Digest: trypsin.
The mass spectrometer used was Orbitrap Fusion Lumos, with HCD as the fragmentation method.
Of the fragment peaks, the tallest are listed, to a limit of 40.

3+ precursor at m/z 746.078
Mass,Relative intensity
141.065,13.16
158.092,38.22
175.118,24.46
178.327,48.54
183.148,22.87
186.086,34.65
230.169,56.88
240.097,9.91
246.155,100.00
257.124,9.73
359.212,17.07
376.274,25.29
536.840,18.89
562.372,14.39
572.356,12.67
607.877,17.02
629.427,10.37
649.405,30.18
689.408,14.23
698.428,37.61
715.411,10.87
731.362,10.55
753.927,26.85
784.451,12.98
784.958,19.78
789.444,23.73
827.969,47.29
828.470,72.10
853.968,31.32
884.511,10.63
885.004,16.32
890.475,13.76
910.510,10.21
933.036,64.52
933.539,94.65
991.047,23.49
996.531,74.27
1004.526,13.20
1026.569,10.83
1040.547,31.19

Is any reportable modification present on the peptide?
Yes. To report: a TMT 6/10/11-plex tag on K11 and a TMT 6/10/11-plex tag on K17.

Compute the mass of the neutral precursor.
Applying (m/z − 1.00728) × 3 yields 2235.212 Da.

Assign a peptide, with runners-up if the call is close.
NAADPISGDFK(+229.16)EISSVK(+229.16) (99%)

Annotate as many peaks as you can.
158.092 = a2+ | 186.086 = b2+ | 230.169 = whole tag | 240.097 = b3-NH3+ | 257.124 = b3+ | 376.274 = y1+ | 562.372 = y3+ | 649.405 = y4+ | 698.428 = y8++ | 784.451 = y10++ | 784.958 = y10++ M+1 | 827.969 = y11++ | 828.470 = y11++ M+1 | 884.511 = y12++ | 933.036 = y13++ | 933.539 = y13++ M+1